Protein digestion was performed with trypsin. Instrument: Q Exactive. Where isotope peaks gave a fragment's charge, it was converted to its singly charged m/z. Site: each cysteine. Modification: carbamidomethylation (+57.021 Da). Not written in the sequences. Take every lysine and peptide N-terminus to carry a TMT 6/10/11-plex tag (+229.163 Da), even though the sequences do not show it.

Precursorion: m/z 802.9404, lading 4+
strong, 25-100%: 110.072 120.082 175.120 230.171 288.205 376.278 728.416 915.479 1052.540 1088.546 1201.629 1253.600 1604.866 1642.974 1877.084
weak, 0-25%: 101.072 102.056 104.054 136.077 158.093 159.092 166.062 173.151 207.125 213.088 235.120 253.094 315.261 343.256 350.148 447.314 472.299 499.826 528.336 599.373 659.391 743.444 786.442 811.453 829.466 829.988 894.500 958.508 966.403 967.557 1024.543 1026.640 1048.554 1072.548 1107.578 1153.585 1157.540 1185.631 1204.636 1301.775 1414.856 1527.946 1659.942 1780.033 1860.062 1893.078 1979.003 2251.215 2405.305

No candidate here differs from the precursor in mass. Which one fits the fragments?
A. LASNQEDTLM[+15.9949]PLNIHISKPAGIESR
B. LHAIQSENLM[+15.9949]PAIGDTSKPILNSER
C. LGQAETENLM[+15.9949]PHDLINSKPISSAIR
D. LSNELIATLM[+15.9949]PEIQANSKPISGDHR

C: LGQAETENLM[+15.9949]PHDLINSKPISSAIR. Matched fragment ions of the b and y series: 4 for A, 2 for B, 17 for C and 3 for D.

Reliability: 99%
Fragment matches:
ion	m/z
Imm-Q	101.072
Imm-E	102.056
Imm-M	104.054
Imm-H	110.072
y1-NH3	158.093
y1	175.120
int PH-CO	207.125
intact tag	230.171
int PH	235.120
int HD	253.094
y2	288.205
a1	315.261
b1	343.256
int PHD	350.148
b3	528.336
b4	599.373
b5	728.416
y7	743.444
b6-H2O	811.453
b6	829.466
b7	958.508
b8	1072.548
b9	1185.631
y10	1301.775
y11	1414.856
y12	1527.946
y13	1642.974
y14	1780.033
y15-NH3	1860.062
y15	1877.084